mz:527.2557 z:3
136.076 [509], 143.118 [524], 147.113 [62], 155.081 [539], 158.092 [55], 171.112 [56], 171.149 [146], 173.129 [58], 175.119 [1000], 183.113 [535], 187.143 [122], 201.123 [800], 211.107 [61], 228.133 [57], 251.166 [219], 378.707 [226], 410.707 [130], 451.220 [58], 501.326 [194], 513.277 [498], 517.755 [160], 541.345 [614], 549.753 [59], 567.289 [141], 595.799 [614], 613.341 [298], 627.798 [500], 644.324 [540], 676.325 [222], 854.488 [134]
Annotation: y1 at 175.119 | a2 at 201.123 | y11-64^2 at 595.799 | y12-64^2 at 644.324 | internal PG at 155.081 | internal AV-28 at 143.118 | Y immonium at 136.076 | y11^2 at 627.798 | y7-64^2 at 378.707 | y12^2 at 676.325 | y4^2 at 251.166 | y4 at 501.326 | y9-64^2 at 517.755 | y7^2 at 410.707 | b2-18 at 211.107 | y9^2 at 549.753 | y12^3 at 451.220 | internal AV at 171.112 | y1-17 at 158.092
Suggested sequence: EVPGVYDM[Oxidation]GN[Deamidated]AVRR (confidence 90%)
Modified residues: oxidation on M8 and deamidation on N10
Elemental formula: C66H106N20O23S
Backbone bonds with an ion: 6 of 13
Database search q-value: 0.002

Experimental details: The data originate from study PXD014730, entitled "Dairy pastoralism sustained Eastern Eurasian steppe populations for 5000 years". The sample: organism: Homo sapiens (ancient); material: dental calculus; extract: demineralized, SP3 protein extraction. Enzyme used for proteolysis: trypsin. The instrument used was Q Exactive.